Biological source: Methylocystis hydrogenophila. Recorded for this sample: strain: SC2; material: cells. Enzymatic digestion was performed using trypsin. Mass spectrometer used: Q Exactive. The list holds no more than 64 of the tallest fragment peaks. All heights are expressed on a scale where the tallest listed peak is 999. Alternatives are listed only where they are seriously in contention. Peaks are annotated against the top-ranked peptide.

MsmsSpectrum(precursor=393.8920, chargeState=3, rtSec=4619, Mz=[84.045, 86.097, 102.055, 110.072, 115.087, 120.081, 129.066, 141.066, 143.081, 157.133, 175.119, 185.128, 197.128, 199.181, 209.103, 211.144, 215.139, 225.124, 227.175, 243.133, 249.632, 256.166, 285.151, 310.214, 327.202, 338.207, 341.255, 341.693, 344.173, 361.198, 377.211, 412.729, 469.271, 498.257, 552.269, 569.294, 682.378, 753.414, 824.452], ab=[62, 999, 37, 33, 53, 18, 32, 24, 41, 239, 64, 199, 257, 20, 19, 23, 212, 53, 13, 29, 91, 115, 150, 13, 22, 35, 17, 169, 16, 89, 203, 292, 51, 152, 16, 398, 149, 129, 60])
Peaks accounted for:
86.097: immonium L/I
569.294: y4
412.729: y7^2
157.133: internal LA-CO
215.139: a2
377.211: y6^2
185.128: internal LA
341.693: y5^2
498.257: y3
285.151: y4^2
682.378: y5
753.414: y6
256.166: internal LAA
249.632: y3^2
361.198: y2
175.119: y1
84.045: immonium E-H2O
824.452: y7
225.124: b2-H2O
115.087: internal AA-CO
469.271: y8^2
143.081: internal AA
102.055: a1
338.207: b3-H2O
110.072: immonium H
243.133: b2
327.202: internal AAIA
199.181: internal LL-CO
209.103: internal AH
552.269: y4-NH3
344.173: y2-NH3
227.175: internal LL
Best hit: ELLAAIAHWR
Confidence: very high
Modifications: none | Formula: C55H86N16O13 | Precursor mass error: -1.6 ppm | Explained intensity: 92% | Backbone bonds with an ion: 8 of 9 | Neutral mass: 1178.654 Da | Order not fixed by the main ion series: E1-L2